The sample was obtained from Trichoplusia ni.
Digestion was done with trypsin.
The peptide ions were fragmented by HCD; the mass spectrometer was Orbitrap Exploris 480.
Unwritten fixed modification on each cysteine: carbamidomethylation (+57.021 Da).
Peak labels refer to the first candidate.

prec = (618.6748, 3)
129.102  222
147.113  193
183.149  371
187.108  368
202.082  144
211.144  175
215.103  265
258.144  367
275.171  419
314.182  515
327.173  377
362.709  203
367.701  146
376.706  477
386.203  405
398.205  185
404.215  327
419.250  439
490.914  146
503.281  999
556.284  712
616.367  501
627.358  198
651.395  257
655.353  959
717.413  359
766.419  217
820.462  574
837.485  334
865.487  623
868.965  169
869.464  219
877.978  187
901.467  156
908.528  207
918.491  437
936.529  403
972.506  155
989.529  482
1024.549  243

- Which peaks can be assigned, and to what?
  147.113 is y1 | 275.171 is y2 | 404.215 is y3 | 503.281 is y4 | 616.367 is y5 | 717.413 is y6 | 918.491 is y8 | 989.529 is y9 | 820.462 is y15^2 | 877.978 is y16^2 | 215.103 is b2 | 556.284 is b5 | 655.353 is b6 | 376.706 is b7^2 | 865.487 is b8 | 936.529 is b9 | 129.102 is y1-H2O | 258.144 is y2-NH3 | 386.203 is y3-H2O | 901.467 is y8-NH3 | 972.506 is y9-NH3 | 868.965 is y16-H2O^2 | 869.464 is y16-NH3^2 | 367.701 is b7-H2O^2 | 187.108 is a2 | 627.358 is a6 | 908.528 is a9 | 183.149 is internal PI-CO | 202.082 is internal SN | 211.144 is internal PI

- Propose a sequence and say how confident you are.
  VN(deam)GQRVPIASNTIVEQK
Probability correct: 0.99

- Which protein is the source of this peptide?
  Large ribosomal subunit protein uL30 (LOC113494180, A0A7E5VIM2), residues 176 to 192.

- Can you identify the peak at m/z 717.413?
  m/z 717.413 corresponds to y6, i.e. the last 6 residues (TIVEQK), charge 1+.